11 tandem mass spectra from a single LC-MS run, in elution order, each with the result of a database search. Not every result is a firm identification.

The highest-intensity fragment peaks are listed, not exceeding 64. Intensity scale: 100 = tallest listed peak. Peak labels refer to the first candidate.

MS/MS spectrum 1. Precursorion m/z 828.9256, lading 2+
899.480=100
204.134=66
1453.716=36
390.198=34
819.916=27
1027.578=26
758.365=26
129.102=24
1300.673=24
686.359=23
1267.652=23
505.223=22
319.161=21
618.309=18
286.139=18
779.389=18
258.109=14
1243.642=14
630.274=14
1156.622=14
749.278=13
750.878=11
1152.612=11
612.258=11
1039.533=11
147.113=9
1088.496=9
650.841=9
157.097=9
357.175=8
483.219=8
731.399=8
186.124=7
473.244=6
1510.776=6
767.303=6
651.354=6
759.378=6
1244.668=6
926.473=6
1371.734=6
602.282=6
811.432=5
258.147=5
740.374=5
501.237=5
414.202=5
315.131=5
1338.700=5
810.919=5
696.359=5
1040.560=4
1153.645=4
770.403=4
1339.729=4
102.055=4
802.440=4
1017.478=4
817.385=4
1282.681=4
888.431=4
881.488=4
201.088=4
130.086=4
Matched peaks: 147.11 y1+; 204.13 y2+; 319.16 y3+; 390.20 y4+; 505.22 y5+; 618.31 y6+; 731.40 y7+; 802.44 y8+; 899.48 y9+; 1027.58 y10+; 1156.62 y11+; 1243.64 y12+; 1300.67 y13+; 650.84 y13++; 686.36 y14++; 750.88 y15++; 779.39 y16++; 157.10 b2+; 286.14 b3+; 357.18 b4+; 414.20 b5+; 501.24 b6+; 630.27 b7+; 758.37 b8+; 1039.53 b11+; 1152.61 b12+; 1267.65 b13+; 1338.70 b14+; 1453.72 b15+; 130.09 y1-NH3+; 186.12 y2-H2O+; 1282.68 y13-H2O+; 483.22 b6-H2O+; 612.26 b7-H2O+; 129.10 a2+; 258.15 a3+; 819.92 precursor-H2O++; 201.09 EA internal; 258.11 GEA internal; 315.13 GEAG internal; 102.06 imm(E)
Assignment: VGEAGSEKPALLDADGK
Confidence: confident
Chemical formula: C70H117N19O27
Calculated mass: 1655.8366 Da
Observed mass: 1655.837 Da

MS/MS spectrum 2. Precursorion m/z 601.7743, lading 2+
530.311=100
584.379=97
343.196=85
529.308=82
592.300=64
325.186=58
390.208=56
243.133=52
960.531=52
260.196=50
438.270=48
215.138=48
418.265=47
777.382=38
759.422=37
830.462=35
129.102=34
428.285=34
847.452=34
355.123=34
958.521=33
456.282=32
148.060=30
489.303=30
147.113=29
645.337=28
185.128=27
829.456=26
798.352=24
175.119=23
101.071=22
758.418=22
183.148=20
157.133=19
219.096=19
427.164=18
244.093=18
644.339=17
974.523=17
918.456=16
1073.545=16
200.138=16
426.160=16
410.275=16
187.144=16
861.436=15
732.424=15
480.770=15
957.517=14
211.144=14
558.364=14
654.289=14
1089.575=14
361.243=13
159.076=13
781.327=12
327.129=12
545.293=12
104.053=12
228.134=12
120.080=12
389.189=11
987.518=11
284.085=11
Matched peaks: 148.06 y1+; 219.10 y2+; 798.35 b7+; 781.33 b7-NH3+; 101.07 a1+; 120.08 imm(F)
Assignment: QHGFDVNVSAE
Confidence: fairly confident
Chemical formula: C51H75N15O19
Calculated mass: 1201.5364 Da
Observed mass: 1201.534 Da

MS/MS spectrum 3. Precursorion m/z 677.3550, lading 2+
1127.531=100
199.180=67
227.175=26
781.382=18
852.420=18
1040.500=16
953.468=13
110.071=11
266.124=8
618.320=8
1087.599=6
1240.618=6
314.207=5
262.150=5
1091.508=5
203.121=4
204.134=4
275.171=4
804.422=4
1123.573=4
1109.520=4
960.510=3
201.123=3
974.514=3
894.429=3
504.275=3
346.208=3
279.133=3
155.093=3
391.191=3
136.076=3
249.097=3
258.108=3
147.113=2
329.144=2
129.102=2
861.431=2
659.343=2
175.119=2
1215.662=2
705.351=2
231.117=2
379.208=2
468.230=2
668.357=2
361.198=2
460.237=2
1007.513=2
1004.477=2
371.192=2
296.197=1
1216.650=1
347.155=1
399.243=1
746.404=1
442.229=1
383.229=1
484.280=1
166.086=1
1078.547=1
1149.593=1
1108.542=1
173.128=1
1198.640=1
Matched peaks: 175.12 y1+; 262.15 y2+; 391.19 y3+; 504.28 y4+; 618.32 y5+; 781.38 y6+; 852.42 y7+; 953.47 y8+; 1040.50 y9+; 1127.53 y10+; 1240.62 y11+; 227.18 b2+; 314.21 b3+; 468.23 y8-H2O++; 1109.52 y10-H2O+; 296.20 b3-H2O+; 383.23 b4-H2O+; 484.28 b5-H2O+; 199.18 a2+; 173.13 IS-CO internal; 201.12 IS internal; 347.16 SSTA internal; 136.08 imm(Y)
Assignment: IISSTAYNLESR
Confidence: confident
Chemical formula: C58H96N16O21
Calculated mass: 1352.6936 Da
Observed mass: 1352.695 Da
Further peaks fit a co-eluting peptide: HQLLDDTALAAGK (2+), giving 147.11 y1+; 204.13 y2+; 266.12 b2+; 275.17 y3+; 346.21 y4+; 379.21 b3+; 746.40 y8+; 861.43 y9+; 894.43 b8+; 974.51 y10+; 1007.51 b9+; 1078.55 b10+; 1087.60 y11+; 1149.59 b11+; 1215.66 y12+

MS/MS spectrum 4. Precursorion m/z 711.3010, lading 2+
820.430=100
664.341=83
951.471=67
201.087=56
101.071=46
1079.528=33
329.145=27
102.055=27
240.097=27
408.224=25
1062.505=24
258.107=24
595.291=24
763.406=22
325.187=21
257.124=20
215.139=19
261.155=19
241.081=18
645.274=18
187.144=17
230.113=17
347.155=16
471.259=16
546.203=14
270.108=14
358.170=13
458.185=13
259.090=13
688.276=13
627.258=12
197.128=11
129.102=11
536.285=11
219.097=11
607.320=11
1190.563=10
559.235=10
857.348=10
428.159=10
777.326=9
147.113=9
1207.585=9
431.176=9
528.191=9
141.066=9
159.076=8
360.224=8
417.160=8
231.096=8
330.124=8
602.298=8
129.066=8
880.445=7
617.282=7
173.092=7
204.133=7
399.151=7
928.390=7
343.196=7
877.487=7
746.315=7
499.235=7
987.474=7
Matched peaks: 219.10 y2+; 347.16 y3+; 777.33 y7+; 159.08 b2+; 417.16 b4+; 546.20 b5+; 645.27 b6+; 746.32 b7+; 201.09 y2-H2O+; 329.15 y3-H2O+; 458.19 y4-H2O+; 141.07 b2-H2O+; 270.11 b3-H2O+; 399.15 b4-H2O+; 528.19 b5-H2O+; 627.26 b6-H2O+; 857.35 b8-H2O+; 928.39 b9-H2O+; 431.18 TEAE internal; 101.07 imm(Q); 102.06 imm(E)
Assignment: GTEEEVTEAEQEA
Confidence: confident
Chemical formula: C56H88N14O29
Calculated mass: 1420.5842 Da
Observed mass: 1420.587 Da
Further peaks fit a co-eluting peptide: LTQQMGVGAQFGGK (2+), giving 147.11 y1+; 204.13 y2+; 215.14 b2+; 261.16 y3+; 343.20 b3+; 408.22 y4+; 536.29 y5+; 602.30 b5+; 607.32 y6+; 664.34 y7+; 763.41 y8+; 820.43 y9+; 951.47 y10+; 1079.53 y11+; 1207.59 y12+

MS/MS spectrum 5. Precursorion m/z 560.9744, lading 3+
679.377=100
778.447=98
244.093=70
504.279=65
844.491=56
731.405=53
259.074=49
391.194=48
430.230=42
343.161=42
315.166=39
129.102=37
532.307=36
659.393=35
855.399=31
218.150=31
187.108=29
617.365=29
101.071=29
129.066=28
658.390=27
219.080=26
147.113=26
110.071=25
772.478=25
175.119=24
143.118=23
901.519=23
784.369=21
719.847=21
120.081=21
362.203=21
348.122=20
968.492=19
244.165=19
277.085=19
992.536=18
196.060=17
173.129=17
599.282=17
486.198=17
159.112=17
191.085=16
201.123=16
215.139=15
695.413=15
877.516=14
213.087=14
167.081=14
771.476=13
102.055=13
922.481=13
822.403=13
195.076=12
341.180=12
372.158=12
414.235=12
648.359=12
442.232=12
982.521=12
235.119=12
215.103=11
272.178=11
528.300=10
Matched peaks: 175.12 y1+; 784.37 y6+; 855.40 y7+; 968.49 y8+; 648.36 y11++; 695.41 b7-H2O+; 101.07 a1+; 102.06 imm(E); 110.07 imm(H)
Assignment: QSGITLLLATNQEHR
Confidence: fairly confident
Chemical formula: C71H121N23O24
Calculated mass: 1679.8955 Da
Observed mass: 1679.901 Da
Further peaks fit a co-eluting peptide: GADVVFGLSQK (2+), giving 129.07 b2+; 147.11 y1+; 244.09 b3+; 343.16 b4+; 362.20 y3+; 442.23 b5+; 532.31 y5+; 679.38 y6+; 778.45 y7+; 877.52 y8+; 992.54 y9+

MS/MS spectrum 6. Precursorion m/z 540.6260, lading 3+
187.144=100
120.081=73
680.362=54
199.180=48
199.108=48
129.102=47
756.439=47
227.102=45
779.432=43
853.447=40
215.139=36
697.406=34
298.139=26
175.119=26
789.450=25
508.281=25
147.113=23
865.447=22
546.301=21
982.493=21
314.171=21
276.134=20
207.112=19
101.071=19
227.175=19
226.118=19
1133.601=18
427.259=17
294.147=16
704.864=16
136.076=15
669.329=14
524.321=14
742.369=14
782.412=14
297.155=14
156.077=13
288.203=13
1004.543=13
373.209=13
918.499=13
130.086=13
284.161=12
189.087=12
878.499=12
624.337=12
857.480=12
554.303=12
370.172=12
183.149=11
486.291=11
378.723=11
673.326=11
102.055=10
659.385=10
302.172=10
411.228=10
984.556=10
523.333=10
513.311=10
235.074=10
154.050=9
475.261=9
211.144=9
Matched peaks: 147.11 y1+; 680.36 y6+; 779.43 y7+; 878.50 y8+; 624.34 y12++; 189.09 b2+; 302.17 b3+; 373.21 b4+; 742.37 b8+; 129.10 y1-H2O+; 130.09 y1-NH3+; 284.16 b3-H2O+; 101.07 imm(Q); 102.06 imm(E); 136.08 imm(Y)
Assignment: TSLAPGSQVVGEYLAK
Confidence: fairly confident
Chemical formula: C72H118N18O24
Calculated mass: 1618.8566 Da
Observed mass: 1618.856 Da
Further peaks fit a co-eluting peptide: TLFQEFTPLAGDRK (3+), giving 215.14 b2+; 475.26 y4+; 546.30 y5+; 659.39 y6+; 756.44 y7+; 857.48 y8+; 1133.60 y10+

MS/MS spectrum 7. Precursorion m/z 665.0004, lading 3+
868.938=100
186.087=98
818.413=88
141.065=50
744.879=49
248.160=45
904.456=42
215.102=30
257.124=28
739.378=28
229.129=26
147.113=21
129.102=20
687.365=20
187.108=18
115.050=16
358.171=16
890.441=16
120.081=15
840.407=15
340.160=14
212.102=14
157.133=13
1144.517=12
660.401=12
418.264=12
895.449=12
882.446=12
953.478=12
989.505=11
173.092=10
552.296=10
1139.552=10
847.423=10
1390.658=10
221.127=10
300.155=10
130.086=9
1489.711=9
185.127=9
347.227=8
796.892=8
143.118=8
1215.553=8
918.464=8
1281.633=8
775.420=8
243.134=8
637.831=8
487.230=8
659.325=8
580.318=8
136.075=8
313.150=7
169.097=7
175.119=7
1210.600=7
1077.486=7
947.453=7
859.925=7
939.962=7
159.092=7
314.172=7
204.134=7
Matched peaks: 147.11 y1+; 248.16 y2+; 347.23 y3+; 418.26 y4+; 775.42 y7+; 890.44 y8+; 580.32 y10++; 637.83 y11++; 687.37 y12++; 744.88 y13++; 818.41 y14++; 868.94 y15++; 904.46 y16++; 115.05 b2+; 186.09 b3+; 257.12 b4+; 358.17 b5+; 129.10 y1-H2O+; 130.09 y1-NH3+; 859.93 y15-H2O++; 895.45 y16-H2O++; 340.16 b5-H2O+; 487.23 b6-H2O+; 229.13 a4+; 659.33 precursor-NH3+++; 173.09 AT internal; 243.13 IE internal; 300.16 EAV internal; 120.08 imm(F)
Assignment: GGAATFDVDRIDDIEAVTK
Confidence: confident
Chemical formula: C85H137N23O32
Calculated mass: 1991.9800 Da
Observed mass: 1991.979 Da
Further peaks fit a co-eluting peptide: VDVSDPVAAWAEHNANLGK (3+), giving 204.13 y2+; 215.10 b2+; 314.17 b3+; 882.45 y8+; 953.48 y9+; 1139.55 y10+; 1210.60 y11+; 1281.63 y12+

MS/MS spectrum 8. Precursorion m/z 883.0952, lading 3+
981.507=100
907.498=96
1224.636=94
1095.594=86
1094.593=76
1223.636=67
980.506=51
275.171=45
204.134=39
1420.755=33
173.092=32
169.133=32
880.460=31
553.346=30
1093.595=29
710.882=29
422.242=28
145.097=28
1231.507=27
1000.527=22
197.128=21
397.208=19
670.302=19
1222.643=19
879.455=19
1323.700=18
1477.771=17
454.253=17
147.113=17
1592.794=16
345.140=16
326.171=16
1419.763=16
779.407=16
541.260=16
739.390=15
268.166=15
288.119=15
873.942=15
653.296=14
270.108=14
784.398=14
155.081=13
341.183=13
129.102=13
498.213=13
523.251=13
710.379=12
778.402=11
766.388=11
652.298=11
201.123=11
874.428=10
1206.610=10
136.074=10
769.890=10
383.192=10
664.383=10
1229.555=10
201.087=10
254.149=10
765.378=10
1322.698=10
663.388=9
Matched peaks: 553.35 y5+; 907.50 y8+; 454.25 y8++; 201.09 b2+; 345.14 b4+; 1231.51 b14+; 664.38 y6-H2O+; 879.46 y17-NH3++; 173.09 a2+
Assignment: AEGSADAGDVSAAEPVAELPQEPPALR
Confidence: tentative
Observed mass: 2646.264 Da
Further peaks fit a co-eluting peptide: TADGPVEITTDQLFAGK (2+), giving 147.11 y1+; 204.13 y2+; 275.17 y3+; 288.12 b3+; 422.24 y4+; 541.26 b6+; 670.30 b7+; 980.51 y9+; 1093.60 y10+

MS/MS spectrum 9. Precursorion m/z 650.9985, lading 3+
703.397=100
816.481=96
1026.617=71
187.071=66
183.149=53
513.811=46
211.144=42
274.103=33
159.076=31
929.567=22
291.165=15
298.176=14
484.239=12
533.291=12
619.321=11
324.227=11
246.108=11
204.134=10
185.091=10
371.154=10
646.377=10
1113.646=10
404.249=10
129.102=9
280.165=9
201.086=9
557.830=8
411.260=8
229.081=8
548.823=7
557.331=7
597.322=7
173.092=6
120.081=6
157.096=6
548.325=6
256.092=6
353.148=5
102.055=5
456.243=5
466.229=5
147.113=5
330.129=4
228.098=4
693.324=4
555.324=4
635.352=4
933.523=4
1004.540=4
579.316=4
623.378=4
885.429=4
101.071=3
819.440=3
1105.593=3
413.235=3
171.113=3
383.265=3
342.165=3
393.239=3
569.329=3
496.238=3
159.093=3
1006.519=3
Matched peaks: 635.35 y5+; 1006.52 y8+; 1105.59 y9+; 201.09 b2+; 330.13 b3+; 173.09 a2+; 102.06 imm(E); 120.08 imm(F)
Assignment: AEEMGVTKVELEELFAR
Confidence: fairly confident
Chemical formula: C85H139N21O29S
Calculated mass: 1949.9768 Da
Observed mass: 1949.974 Da
Further peaks fit a co-eluting peptide: DASPILGLELSGK (2+), giving 147.11 y1+; 187.07 b2+; 204.13 y2+; 274.10 b3+; 291.17 y3+; 371.15 b4+; 404.25 y4+; 484.24 b5+; 533.29 y5+; 597.32 b6+; 646.38 y6+; 703.40 y7+; 816.48 y8+; 929.57 y9+; 1026.62 y10+; 1113.65 y11+

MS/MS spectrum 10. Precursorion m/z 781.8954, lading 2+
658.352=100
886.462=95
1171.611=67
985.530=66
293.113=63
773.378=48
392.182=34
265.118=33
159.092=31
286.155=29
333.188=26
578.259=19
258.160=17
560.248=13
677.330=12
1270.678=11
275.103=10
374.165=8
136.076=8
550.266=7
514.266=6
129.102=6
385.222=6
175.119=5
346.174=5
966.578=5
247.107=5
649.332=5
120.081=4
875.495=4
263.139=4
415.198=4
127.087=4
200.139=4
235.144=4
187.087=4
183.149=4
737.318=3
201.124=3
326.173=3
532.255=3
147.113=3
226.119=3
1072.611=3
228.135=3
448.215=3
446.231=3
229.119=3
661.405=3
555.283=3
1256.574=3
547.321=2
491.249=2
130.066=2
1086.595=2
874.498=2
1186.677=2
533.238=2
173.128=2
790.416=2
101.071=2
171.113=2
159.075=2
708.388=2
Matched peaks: 175.12 y1+; 333.19 y3+; 448.22 y4+; 658.35 y6+; 773.38 y7+; 886.46 y8+; 985.53 y9+; 1171.61 y10+; 1270.68 y11+; 293.11 b2+; 392.18 b3+; 578.26 b4+; 677.33 b5+; 790.42 b6+; 275.10 b2-H2O+; 560.25 b4-H2O+; 265.12 a2+; 550.27 a4+; 649.33 a5+; 159.08 GT internal; 201.12 ID-CO internal; 229.12 ID internal; 235.14 YV-CO internal; 258.16 VW-CO internal; 263.14 YV internal; 286.16 VW internal; 326.17 IDP internal; 385.22 VWV internal; 514.27 WVID internal; 136.08 imm(Y); 159.09 imm(W)
Assignment: EYVWVIDPIDGTR
Confidence: confident
Chemical formula: C72H107N17O22
Calculated mass: 1561.7777 Da
Observed mass: 1561.776 Da

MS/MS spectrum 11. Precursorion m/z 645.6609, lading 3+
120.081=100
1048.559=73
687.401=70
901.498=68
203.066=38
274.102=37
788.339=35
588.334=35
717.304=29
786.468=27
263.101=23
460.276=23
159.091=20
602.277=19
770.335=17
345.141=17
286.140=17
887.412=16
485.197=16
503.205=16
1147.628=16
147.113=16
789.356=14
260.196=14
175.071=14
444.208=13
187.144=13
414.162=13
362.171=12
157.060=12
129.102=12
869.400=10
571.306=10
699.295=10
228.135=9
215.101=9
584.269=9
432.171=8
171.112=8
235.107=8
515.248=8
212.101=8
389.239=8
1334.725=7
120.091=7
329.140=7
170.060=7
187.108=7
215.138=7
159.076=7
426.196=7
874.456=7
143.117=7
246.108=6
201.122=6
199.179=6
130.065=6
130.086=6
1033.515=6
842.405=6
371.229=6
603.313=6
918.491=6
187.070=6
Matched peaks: 147.11 y1+; 260.20 y2+; 389.24 y3+; 460.28 y4+; 588.33 y5+; 687.40 y6+; 786.47 y7+; 901.50 y8+; 1048.56 y9+; 1147.63 y10+; 203.07 b2+; 274.10 b3+; 345.14 b4+; 432.17 b5+; 503.21 b6+; 602.28 b7+; 717.30 b8+; 788.34 b9+; 887.41 b10+; 129.10 y1-H2O+; 130.09 y1-NH3+; 371.23 y3-H2O+; 571.31 y5-NH3+; 414.16 b5-H2O+; 485.20 b6-H2O+; 584.27 b7-H2O+; 699.30 b8-H2O+; 770.34 b9-H2O+; 869.40 b10-H2O+; 175.07 a2+; 246.11 a3+; 143.12 AV-CO internal; 159.08 AS internal; 171.11 AV internal; 187.07 DA internal; 187.11 VD-CO internal; 215.10 VD internal; 228.14 VQ internal; 235.11 FD-CO internal; 263.10 FD internal; 286.14 AVD internal; 362.17 VFD internal; 120.08 imm(F)
Assignment: SDAASAVDAVFDVVQAELK
Confidence: confident
Chemical formula: C84H135N21O31
Calculated mass: 1933.9633 Da
Observed mass: 1933.961 Da

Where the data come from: Enzyme: trypsin. Instrument = Orbitrap Exploris 480; fragmentation = HCD.